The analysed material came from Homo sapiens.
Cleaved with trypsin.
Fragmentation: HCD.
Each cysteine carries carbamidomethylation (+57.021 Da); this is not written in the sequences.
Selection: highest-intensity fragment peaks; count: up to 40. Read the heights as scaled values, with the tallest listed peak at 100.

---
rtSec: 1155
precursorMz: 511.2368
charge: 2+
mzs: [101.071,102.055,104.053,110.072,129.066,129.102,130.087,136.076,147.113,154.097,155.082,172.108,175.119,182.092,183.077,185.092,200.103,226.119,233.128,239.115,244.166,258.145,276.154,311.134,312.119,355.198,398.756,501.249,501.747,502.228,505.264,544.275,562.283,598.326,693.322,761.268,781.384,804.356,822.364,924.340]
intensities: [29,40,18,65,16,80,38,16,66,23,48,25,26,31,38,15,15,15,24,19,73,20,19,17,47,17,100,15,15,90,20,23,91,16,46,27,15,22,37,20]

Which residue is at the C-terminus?
K, that is, lysine.

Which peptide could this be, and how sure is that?
QAEMGTQEK
Estimated probability: 99%
Other candidates: n/a

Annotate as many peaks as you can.
101.071 is a1 | 102.055 is E immonium | 104.053 is M immonium | 129.102 is y1-18 | 130.087 is y1-17 | 147.113 is y1 | 172.108 is a2 | 182.092 is b2-18 | 183.077 is b2-17 | 200.103 is b2 | 258.145 is y2-18 | 276.154 is y2 | 311.134 is b3-18 | 312.119 is b3-17 | 502.228 is precursor-18^2 | 505.264 is y4 | 544.275 is y5-18 | 562.283 is y5 | 693.322 is y6 | 804.356 is y7-18 | 822.364 is y7

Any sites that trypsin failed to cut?
The peptide contains none.